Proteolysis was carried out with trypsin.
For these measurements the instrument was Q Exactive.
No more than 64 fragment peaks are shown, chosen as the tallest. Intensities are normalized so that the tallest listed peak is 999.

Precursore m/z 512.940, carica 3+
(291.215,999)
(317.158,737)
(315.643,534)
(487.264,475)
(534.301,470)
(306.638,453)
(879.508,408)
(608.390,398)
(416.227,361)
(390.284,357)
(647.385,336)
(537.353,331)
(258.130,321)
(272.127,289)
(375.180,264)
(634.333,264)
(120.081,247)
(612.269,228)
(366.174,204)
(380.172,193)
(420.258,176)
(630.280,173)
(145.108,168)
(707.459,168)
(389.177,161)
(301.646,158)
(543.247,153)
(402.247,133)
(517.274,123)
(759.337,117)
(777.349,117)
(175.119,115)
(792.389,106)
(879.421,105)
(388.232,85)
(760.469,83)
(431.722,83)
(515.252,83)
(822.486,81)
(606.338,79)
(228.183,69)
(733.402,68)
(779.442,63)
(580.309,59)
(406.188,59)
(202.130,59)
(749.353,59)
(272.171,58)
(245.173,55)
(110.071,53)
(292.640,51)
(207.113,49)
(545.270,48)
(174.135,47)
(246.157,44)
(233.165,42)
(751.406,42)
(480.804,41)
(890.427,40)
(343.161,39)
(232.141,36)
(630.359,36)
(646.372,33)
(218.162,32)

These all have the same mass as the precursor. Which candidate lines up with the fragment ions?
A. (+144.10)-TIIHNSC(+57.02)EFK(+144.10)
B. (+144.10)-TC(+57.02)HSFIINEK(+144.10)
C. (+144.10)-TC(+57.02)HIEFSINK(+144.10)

B.

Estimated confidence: 99%
Fragment matches: 291.215 -> y1, 315.643 -> b4^2, 534.301 -> y3, 306.638 -> b4-H2O^2, 647.385 -> y4, 272.127 -> b3^2, 120.081 -> immonium F, 612.269 -> b4-H2O, 380.172 -> b5-H2O^2, 420.258 -> y2, 630.280 -> b4, 145.108 -> whole tag, 389.177 -> b5^2, 543.247 -> b3, 402.247 -> y2-H2O, 517.274 -> y3-NH3, 759.337 -> b5-H2O, 777.349 -> b5, 760.469 -> y5, 515.252 -> a3, 406.188 -> b2, 749.353 -> a5, 110.071 -> immonium H, 246.157 -> b1, 890.427 -> b6, 630.359 -> y4-NH3, 218.162 -> a1